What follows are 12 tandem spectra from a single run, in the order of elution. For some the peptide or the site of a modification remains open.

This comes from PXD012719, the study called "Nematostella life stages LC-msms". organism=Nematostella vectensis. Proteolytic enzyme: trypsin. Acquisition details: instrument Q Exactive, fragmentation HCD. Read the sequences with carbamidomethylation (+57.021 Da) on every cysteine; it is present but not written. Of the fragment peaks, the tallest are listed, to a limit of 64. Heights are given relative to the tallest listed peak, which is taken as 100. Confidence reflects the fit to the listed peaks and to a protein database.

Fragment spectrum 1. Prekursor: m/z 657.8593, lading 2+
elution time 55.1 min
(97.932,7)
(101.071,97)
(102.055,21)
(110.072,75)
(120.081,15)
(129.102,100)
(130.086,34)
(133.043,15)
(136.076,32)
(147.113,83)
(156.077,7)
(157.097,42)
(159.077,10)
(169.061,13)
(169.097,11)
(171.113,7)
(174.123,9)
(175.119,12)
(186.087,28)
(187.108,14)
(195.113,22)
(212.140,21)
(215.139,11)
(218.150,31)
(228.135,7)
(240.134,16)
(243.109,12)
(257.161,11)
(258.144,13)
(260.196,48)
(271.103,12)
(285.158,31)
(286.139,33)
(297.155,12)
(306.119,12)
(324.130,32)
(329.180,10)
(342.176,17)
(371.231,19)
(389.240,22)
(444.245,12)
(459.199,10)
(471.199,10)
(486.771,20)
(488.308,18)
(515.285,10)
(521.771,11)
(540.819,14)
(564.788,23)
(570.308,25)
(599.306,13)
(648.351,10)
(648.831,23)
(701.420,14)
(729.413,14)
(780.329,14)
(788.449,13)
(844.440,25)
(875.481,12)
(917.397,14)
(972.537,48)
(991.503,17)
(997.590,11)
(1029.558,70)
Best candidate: VGQGPSSNVVEIK isolated at M+1
Probability: 99%
Share of listed intensity explained: 56%
Backbone bonds with an ion: 10 of 12
Residues whose order the peaks leave open: V1-G2, N8-V9
Annotation: 101.071 imm(Q), 102.055 imm(E), 129.102 a_2, 130.086 y_1-NH3, 147.113 y_1, 157.097 b_2, 186.087 internal GQ, 243.109 internal GQG, 257.161 a_3, 260.196 y_2, 285.158 b_3, 342.176 b_4, 371.231 y_3-H2O, 389.240 y_3, 486.771 y_9++, 488.308 y_4, 515.285 y_10++, 570.308 y_11-H2O++, 599.306 y_12-NH3++, 648.351 prec-H2O++, 701.420 y_6, 788.449 y_7, 875.481 y_8, 972.537 y_9, 1029.558 y_10

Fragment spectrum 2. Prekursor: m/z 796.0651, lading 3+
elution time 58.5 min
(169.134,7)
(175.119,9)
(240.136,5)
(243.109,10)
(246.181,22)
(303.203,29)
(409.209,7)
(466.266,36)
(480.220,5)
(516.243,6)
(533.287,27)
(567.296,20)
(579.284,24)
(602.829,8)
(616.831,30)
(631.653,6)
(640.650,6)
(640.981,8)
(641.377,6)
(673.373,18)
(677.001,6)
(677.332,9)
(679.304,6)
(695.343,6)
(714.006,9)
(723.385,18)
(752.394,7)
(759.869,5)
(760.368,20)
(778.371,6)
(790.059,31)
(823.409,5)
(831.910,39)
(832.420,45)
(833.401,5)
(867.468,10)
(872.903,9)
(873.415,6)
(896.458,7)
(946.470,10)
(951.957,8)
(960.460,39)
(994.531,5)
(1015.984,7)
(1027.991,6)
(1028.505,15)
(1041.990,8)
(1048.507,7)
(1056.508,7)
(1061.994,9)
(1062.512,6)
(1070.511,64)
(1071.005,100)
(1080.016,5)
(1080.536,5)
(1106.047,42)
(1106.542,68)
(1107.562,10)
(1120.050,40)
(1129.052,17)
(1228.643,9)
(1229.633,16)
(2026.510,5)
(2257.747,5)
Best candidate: KVEQRPEVFDRYDQEYGVK isolated at M+1
Probability: 99%
Share of listed intensity explained: 52%
Backbone bonds with an ion: 10 of 18
Residues whose order the peaks leave open: V2-E3, Q4-R5, P6-E7, V8-D10, R11-D13, Q14-E15
Annotation: 246.181 y_2, 303.203 y_3, 466.266 y_4, 579.284 y_9++, 641.377 b_5, 677.001 y_16+++, 677.332 y_16+++ iso1, 759.869 y_12++, 760.368 y_12++ iso1, 790.059 prec-NH3+++, 823.409 b_13-NH3++, 831.910 b_13++, 867.468 b_7, 872.903 y_14++, 951.957 b_15-NH3++, 960.460 b_15++, 1041.990 b_16++, 1061.994 b_17-NH3++, 1070.511 b_17++, 1071.005 y_17-NH3++, 1120.050 b_18++, 1129.052 y_18++, 1228.643 b_10

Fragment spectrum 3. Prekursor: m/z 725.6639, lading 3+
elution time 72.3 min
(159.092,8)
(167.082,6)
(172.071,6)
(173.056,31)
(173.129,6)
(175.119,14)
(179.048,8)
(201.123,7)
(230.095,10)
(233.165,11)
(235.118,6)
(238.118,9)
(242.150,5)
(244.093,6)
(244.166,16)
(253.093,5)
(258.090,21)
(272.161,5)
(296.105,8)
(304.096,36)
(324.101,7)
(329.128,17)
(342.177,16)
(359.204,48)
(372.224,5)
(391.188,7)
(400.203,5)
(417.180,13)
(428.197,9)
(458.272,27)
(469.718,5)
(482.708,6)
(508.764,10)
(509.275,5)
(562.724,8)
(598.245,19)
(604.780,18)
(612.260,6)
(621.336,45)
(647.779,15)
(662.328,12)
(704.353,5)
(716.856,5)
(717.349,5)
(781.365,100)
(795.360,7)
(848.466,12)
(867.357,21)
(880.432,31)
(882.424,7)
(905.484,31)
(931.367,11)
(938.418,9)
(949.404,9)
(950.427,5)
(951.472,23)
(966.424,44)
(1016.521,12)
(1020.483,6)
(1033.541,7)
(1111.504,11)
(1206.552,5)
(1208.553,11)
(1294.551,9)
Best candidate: GNSLQDHDVPCAVCYVPSR isolated at M+1
Probability: 99%
Share of listed intensity explained: 64%
Backbone bonds with an ion: 11 of 18
Residues whose order the peaks leave open: G1-N2, S3-D8, P17-S18
Annotation: 172.071 b_2, 173.129 internal SL-CO, 175.119 y_1, 201.123 internal SL, 230.095 internal PC-CO, 242.150 internal LQ, 244.093 internal QD, 253.093 internal DH, 258.090 internal PC, 296.105 internal CY-CO, 324.101 internal CY, 329.128 internal PCA, 342.177 y_3-NH3, 359.204 y_3, 391.188 y_6++, 428.197 internal VPCA, 458.272 y_4, 598.245 b_6-NH3, 604.780 y_10++, 612.260 b_11++, 621.336 y_5, 647.779 b_12++, 781.365 y_6, 867.357 b_8, 880.432 y_7, 949.404 b_9-NH3, 951.472 y_8, 966.424 b_9, 1111.504 y_9, 1208.553 y_10, 1294.551 b_12

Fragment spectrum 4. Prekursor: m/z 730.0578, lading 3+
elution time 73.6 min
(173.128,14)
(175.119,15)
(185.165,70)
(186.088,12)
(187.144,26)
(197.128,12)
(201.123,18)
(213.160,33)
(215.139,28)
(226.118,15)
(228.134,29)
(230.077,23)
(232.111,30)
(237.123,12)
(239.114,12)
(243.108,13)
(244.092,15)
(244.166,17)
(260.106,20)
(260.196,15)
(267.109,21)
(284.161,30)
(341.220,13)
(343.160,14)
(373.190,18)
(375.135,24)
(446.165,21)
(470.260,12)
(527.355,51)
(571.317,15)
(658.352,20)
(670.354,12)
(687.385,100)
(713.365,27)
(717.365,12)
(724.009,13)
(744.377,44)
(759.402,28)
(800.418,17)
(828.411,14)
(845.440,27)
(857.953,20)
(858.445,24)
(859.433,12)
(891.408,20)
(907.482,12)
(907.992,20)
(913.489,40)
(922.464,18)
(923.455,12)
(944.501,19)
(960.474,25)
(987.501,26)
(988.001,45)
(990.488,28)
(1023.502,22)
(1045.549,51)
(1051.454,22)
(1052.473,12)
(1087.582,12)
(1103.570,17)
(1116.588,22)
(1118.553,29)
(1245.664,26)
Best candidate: IVCVDINKQANDQTVEVIK isolated at M+2
Probability: 80%
Annotation: 185.165 a_2, 213.160 b_2, 260.196 y_2, 343.160 internal DIN, 373.190 b_3, 375.135 internal CVD, 857.953 y_15++, 907.482 y_16++, 907.992 y_16++ iso1, 913.489 y_8-H2O, 987.501 y_17++, 988.001 y_17++ iso1, 1045.549 y_9, 1116.588 y_10

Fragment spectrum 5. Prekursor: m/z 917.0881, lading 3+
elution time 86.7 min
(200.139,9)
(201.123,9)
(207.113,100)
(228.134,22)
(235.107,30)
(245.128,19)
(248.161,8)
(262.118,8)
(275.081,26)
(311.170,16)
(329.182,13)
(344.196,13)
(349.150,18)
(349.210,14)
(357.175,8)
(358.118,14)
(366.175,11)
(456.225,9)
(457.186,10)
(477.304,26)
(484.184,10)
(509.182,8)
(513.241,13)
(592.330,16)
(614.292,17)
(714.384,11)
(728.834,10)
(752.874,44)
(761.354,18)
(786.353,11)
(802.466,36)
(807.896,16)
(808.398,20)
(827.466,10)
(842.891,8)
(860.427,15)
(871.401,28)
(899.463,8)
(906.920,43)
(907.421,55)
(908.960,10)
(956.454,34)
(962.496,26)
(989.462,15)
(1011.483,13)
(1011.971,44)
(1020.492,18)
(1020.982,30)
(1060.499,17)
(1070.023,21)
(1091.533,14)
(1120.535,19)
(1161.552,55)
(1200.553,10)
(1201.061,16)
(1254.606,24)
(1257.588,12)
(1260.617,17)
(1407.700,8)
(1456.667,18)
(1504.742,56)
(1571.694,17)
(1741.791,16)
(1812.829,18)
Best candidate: SFNCTVQVAGLDSDYECPIDKTTK isolated at M+1
Probability: 99%
Share of listed intensity explained: 66%
Backbone bonds with an ion: 19 of 23
Residues whose order the peaks leave open: S1-F2, S13-D14, P18-I19, T23-K24
Annotation: 200.139 internal VQ-CO, 201.123 internal TV, 207.113 a_2, 228.134 internal VQ, 235.107 b_2, 248.161 y_2, 262.118 internal FN, 275.081 internal NC, 311.170 internal TVQ-H2O, 329.182 internal TVQ, 349.150 b_3, 349.210 y_3, 357.175 internal AGLD, 477.304 y_4, 509.182 b_4, 592.330 y_5, 728.834 y_12++, 786.353 y_13++, 802.466 y_7, 842.891 y_14++, 871.401 y_15++, 906.920 y_16++, 907.421 y_16++ iso1, 956.454 y_17++, 962.496 y_8, 989.462 b_9-H2O, 1011.483 y_18-H2O++, 1011.971 y_18-NH3++, 1020.492 y_18++, 1070.023 y_19++, 1091.533 y_9, 1120.535 y_20++, 1200.553 y_21++, 1201.061 y_21++ iso1, 1254.606 y_10, 1257.588 y_22++, 1456.667 y_12, 1571.694 y_13, 1741.791 y_15, 1812.829 y_16

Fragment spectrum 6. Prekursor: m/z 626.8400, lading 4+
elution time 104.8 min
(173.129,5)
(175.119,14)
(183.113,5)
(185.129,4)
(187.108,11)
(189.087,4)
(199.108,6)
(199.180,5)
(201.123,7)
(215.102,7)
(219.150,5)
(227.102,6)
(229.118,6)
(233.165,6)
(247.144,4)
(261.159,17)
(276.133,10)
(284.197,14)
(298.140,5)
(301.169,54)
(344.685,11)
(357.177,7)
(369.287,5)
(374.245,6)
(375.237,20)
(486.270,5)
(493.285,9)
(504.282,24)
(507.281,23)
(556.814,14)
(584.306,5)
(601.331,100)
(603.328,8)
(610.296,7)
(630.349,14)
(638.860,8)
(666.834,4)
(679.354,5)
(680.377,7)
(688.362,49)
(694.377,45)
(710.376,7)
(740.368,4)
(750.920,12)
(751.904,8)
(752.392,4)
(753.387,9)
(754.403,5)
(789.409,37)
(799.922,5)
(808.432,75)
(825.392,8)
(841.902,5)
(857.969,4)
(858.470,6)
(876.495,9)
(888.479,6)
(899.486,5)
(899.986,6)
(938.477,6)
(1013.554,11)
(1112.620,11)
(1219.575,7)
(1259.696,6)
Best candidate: LGLIHDNLHVFQLDVTSPESIR isolated at M+1
Probability: 99%
Share of listed intensity explained: 82%
Backbone bonds with an ion: 14 of 21
Residues whose order the peaks leave open: L1-L3, I4-L8, S20-I21
Annotation: 173.129 internal VT-CO, 175.119 y_1, 183.113 internal VT-H2O, 187.108 internal DV-CO, 189.087 internal TS, 199.108 internal PE-CO, 201.123 internal VT, 215.102 internal DV, 219.150 internal VF-CO, 227.102 internal PE, 229.118 internal LD, 247.144 internal VF, 276.133 internal FQ, 284.197 b_3, 301.169 y_5++, 344.685 y_6++, 357.177 internal QLD, 375.237 y_3, 486.270 y_4-H2O, 504.282 y_4, 507.281 b_9++, 556.814 b_10++, 584.306 y_5-NH3, 601.331 y_5, 630.349 b_11++, 688.362 y_6, 694.377 b_12++, 710.376 b_19+++, 750.920 b_13++, 789.409 y_7, 799.922 b_14-NH3++, 808.432 b_14++, 857.969 b_15++, 858.470 b_15++ iso1, 876.495 b_8, 888.479 y_8, 899.486 b_16-H2O++, 899.986 b_16-NH3++, 1013.554 b_9, 1112.620 b_10, 1259.696 b_11

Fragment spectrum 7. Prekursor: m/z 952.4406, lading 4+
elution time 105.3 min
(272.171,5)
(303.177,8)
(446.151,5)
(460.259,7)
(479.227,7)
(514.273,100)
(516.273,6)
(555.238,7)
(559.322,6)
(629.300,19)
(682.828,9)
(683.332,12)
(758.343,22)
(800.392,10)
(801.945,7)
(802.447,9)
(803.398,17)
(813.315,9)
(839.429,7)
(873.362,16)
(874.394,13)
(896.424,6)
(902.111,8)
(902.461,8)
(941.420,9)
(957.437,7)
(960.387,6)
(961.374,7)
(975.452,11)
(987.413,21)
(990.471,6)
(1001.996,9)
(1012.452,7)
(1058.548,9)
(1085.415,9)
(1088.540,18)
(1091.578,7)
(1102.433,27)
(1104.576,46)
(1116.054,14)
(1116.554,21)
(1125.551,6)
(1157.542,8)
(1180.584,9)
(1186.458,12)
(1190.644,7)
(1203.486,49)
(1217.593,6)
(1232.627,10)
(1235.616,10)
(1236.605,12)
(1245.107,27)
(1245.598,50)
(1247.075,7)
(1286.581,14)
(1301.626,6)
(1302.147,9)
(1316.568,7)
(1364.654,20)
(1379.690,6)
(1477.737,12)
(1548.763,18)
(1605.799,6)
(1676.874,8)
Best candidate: IRDMETGATLFEIAKPDNIDEEITDNDEDPNAGR isolated at M+2
Probability: 98%
Share of listed intensity explained: 61%
Backbone bonds with an ion: 20 of 33
Residues whose order the peaks leave open: I1-T9, P16-N18, P30-N31, A32-R34
Annotation: 303.177 y_3, 446.151 internal TDND, 479.227 b_9-H2O++, 514.273 y_5, 555.238 internal PDNID, 629.300 y_6, 682.828 b_12++, 683.332 b_12++ iso1, 758.343 y_7, 873.362 y_8, 957.437 b_9-H2O, 975.452 b_9, 987.413 y_9, 1001.996 b_18++, 1058.548 b_19++, 1085.415 y_10-NH3, 1088.540 b_10, 1102.433 y_10, 1116.054 b_20++, 1116.554 b_20++ iso1, 1180.584 b_21++, 1186.458 y_11-NH3, 1203.486 y_11, 1217.593 b_11-H2O, 1235.616 b_11, 1245.107 b_22++, 1301.626 b_23++, 1316.568 y_12, 1364.654 b_12, 1477.737 b_13, 1548.763 b_14, 1676.874 b_15

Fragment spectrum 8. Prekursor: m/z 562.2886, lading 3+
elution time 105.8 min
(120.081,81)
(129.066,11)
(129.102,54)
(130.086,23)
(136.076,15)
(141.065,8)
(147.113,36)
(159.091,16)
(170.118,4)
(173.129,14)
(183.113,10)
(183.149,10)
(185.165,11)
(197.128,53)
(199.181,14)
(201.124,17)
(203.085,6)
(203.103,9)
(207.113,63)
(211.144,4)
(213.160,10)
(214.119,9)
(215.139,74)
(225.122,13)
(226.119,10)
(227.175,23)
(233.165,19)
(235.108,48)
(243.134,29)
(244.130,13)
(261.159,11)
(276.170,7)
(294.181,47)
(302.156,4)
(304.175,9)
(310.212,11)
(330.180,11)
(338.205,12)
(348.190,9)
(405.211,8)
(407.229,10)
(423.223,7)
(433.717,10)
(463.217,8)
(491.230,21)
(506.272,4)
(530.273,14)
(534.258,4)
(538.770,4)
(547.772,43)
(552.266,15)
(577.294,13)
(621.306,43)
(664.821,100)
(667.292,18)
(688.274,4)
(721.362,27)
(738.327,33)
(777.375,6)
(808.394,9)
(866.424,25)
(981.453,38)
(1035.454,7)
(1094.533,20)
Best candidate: ELISFLDKADEEFK isolated at M+1
Probability: 99%
Share of listed intensity explained: 80%
Backbone bonds with an ion: 12 of 13
Residues whose order the peaks leave open: E1-L2
Annotation: 120.081 imm(F), 129.102 y_1-H2O, 130.086 y_1-NH3, 147.113 y_1, 173.129 internal IS-CO, 183.113 internal IS-H2O, 199.181 internal LI-CO, 201.124 internal IS, 207.113 internal SF-CO, 215.139 a_2, 225.122 b_2-H2O, 227.175 internal LI, 233.165 internal FL-CO, 235.108 internal SF, 243.134 b_2, 244.130 internal DK, 261.159 internal FL, 276.170 y_2-H2O, 294.181 y_2, 330.180 internal ISF-H2O, 338.205 b_3-H2O, 348.190 internal ISF, 405.211 y_3-H2O, 423.223 y_3, 433.717 y_7++, 463.217 internal SFLD, 491.230 y_8++, 534.258 y_4-H2O, 538.770 y_9-H2O++, 547.772 y_9++, 552.266 y_4, 621.306 y_10++, 664.821 y_11++, 667.292 y_5, 721.362 y_12++, 738.327 y_6, 866.424 y_7, 981.453 y_8, 1094.533 y_9

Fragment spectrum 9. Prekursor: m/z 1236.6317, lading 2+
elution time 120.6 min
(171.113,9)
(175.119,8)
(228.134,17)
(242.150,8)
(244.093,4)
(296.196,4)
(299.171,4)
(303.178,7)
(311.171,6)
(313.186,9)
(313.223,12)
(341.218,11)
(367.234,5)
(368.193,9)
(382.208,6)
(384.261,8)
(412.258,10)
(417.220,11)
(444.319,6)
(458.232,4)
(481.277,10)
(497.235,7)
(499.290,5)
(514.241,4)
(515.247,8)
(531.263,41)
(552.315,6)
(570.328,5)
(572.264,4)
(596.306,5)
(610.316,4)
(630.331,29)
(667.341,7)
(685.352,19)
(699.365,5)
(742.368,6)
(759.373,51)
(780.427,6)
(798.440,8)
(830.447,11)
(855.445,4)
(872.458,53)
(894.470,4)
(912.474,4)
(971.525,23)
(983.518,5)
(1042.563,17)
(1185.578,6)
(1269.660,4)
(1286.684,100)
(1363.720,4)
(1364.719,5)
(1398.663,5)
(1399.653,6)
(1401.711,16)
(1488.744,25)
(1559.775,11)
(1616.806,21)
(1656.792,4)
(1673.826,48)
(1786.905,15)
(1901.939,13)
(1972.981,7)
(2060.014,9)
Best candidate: AVGLASADLGGASDPFAVIEVNNQR isolated at M+1
Probability: 99%
Share of listed intensity explained: 85%
Backbone bonds with an ion: 22 of 24
Residues whose order the peaks leave open: A1-V2, P15-F16
Annotation: 171.113 b_2, 175.119 y_1, 228.134 b_3, 242.150 internal GLA, 299.171 internal LGGA, 303.178 y_2, 313.223 a_4, 341.218 b_4, 384.261 a_5, 412.258 b_5, 417.220 y_3, 481.277 b_6-H2O, 499.290 b_6, 514.241 y_4-NH3, 515.247 y_4-NH3 iso1, 531.263 y_4, 552.315 b_7-H2O, 570.328 b_7, 630.331 y_5, 667.341 b_8-H2O, 685.352 b_8, 759.373 y_6, 780.427 b_9-H2O, 798.440 b_9, 872.458 y_7, 894.470 b_11-H2O, 912.474 b_11, 971.525 y_8, 983.518 b_12, 1042.563 y_9, 1185.578 b_14, 1269.660 y_11-NH3, 1286.684 y_11, 1401.711 y_12, 1488.744 y_13, 1559.775 y_14, 1616.806 y_15, 1656.792 y_16-NH3, 1673.826 y_16, 1786.905 y_17, 1901.939 y_18, 1972.981 y_19, 2060.014 y_20

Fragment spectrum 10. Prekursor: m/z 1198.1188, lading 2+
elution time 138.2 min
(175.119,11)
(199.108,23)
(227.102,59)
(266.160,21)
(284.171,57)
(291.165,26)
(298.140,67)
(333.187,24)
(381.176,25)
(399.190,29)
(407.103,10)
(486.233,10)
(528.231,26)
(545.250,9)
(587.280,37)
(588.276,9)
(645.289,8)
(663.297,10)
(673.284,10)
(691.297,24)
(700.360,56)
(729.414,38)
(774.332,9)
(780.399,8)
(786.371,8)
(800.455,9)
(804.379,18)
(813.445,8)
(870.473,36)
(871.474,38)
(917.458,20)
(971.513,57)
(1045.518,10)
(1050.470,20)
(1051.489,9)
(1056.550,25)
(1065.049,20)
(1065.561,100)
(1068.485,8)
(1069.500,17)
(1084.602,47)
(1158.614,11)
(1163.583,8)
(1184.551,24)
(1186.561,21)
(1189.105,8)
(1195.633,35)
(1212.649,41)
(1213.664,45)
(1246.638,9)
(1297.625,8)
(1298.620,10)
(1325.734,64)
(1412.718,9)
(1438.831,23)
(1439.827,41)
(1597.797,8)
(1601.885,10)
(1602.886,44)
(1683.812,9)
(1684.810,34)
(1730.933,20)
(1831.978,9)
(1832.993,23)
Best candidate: YTPEATEYLLQLTGILTSDHK isolated at M+2
Probability: 99%
Share of listed intensity explained: 59%
Backbone bonds with an ion: 15 of 20
Residues whose order the peaks leave open: Y1-T2, P3-A5, S18-D19, H20-K21
Annotation: 266.160 y_2-H2O, 284.171 y_2, 298.140 internal PEA, 399.190 internal TPEA, 486.233 y_4, 528.231 internal PEATE, 587.280 y_5, 645.289 b_6-H2O, 663.297 b_6, 691.297 internal PEATEY, 700.360 y_6, 774.332 b_7-H2O, 813.445 y_7, 870.473 y_8, 871.474 y_8 iso1, 971.513 y_9, 1050.470 b_9-H2O, 1056.550 y_19-NH3++, 1065.049 y_19++, 1068.485 b_9, 1084.602 y_10, 1195.633 y_11-NH3, 1212.649 y_11, 1325.734 y_12, 1438.831 y_13, 1439.827 y_13 iso1, 1601.885 y_14, 1602.886 y_14 iso1, 1730.933 y_15, 1831.978 y_16, 1832.993 y_16 iso1

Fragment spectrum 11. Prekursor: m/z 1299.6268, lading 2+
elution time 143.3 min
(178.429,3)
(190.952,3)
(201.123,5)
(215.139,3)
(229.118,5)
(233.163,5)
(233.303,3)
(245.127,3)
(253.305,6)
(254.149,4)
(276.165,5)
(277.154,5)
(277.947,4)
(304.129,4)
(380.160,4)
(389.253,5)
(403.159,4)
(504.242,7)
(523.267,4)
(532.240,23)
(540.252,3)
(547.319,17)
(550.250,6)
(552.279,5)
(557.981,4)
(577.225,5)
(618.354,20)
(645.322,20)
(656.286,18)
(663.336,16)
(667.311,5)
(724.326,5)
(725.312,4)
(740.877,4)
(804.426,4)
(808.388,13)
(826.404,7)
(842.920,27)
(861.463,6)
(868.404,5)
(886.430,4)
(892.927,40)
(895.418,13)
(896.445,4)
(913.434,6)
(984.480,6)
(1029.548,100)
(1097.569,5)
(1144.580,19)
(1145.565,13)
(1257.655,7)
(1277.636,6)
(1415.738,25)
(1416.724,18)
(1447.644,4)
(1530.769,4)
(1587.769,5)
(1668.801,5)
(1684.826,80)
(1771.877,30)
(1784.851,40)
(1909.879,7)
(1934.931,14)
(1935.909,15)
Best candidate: DLYGTLYSPGDGTIDPAGWASALTR isolated at M+1
Probability: 99%
Share of listed intensity explained: 64%
Backbone bonds with an ion: 17 of 24
Residues whose order the peaks leave open: D1-L2, Y3-T5, G12-T13, P16-A17, S21-A22, T24-R25
Annotation: 201.123 a_2, 215.139 internal TL, 229.118 b_2, 276.165 y_2, 277.154 internal LY, 389.253 y_3, 532.240 b_5-H2O, 547.319 y_5, 550.250 b_5, 618.354 y_6, 645.322 b_6-H2O, 663.336 b_6, 804.426 y_7, 808.388 b_7-H2O, 826.404 b_7, 842.920 y_17++, 861.463 y_8, 886.430 y_18++, 895.418 b_8-H2O, 913.434 b_8, 1029.548 y_10, 1144.580 y_11, 1257.655 y_12, 1415.738 y_14, 1530.769 y_15, 1587.769 y_16, 1684.826 y_17, 1771.877 y_18, 1934.931 y_19

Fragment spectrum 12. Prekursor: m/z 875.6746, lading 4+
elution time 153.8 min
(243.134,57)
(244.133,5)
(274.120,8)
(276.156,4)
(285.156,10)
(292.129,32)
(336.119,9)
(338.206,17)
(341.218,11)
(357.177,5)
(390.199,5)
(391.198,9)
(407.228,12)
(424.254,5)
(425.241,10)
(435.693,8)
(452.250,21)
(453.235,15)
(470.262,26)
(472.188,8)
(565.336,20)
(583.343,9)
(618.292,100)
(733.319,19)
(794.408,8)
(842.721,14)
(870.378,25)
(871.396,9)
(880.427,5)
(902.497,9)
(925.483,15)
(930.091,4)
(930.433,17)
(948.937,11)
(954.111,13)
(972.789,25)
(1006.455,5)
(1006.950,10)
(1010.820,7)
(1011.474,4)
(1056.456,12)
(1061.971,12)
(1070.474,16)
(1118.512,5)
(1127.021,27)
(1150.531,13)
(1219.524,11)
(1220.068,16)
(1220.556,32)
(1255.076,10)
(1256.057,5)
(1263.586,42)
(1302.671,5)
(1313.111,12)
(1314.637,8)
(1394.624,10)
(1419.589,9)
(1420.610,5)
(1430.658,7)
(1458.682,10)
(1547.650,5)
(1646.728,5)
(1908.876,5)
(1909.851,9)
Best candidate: ELLNIGAYVSWIQDHLVQAEYWHDPMNEK isolated at M+1
Probability: 99%
Share of listed intensity explained: 79%
Backbone bonds with an ion: 21 of 28
Residues whose order the peaks leave open: E1-L2, L3-N4, G6-A7, H15-L16, A19-E20, P25-M26, E28-K29
Annotation: 243.134 b_2, 274.120 internal SW, 276.156 y_2, 285.156 internal NIG, 292.129 internal GAY, 338.206 b_3-H2O, 341.218 internal LLN, 357.177 internal IQD, 390.199 y_3, 391.198 internal GAYV, 435.693 y_7++, 452.250 b_4-H2O, 453.235 b_4-NH3, 470.262 b_4, 472.188 internal PMNE, 565.336 b_5-H2O, 583.343 b_5, 618.292 y_5, 733.319 y_6, 842.721 y_20+++, 870.378 y_7, 871.396 y_14-H2O++, 930.091 y_22+++, 930.433 y_22+++ iso1, 948.937 y_15++, 972.789 y_24+++, 1006.455 y_16++, 1006.950 y_16++ iso1, 1056.456 y_8, 1061.971 y_17-NH3++, 1070.474 y_17++, 1118.512 y_18-NH3++, 1127.021 y_18++, 1219.524 y_9, 1220.068 y_19++, 1255.076 y_20-NH3++, 1263.586 y_20++, 1313.111 y_21++, 1394.624 y_22++, 1419.589 y_11, 1458.682 y_24++, 1547.650 y_12, 1646.728 y_13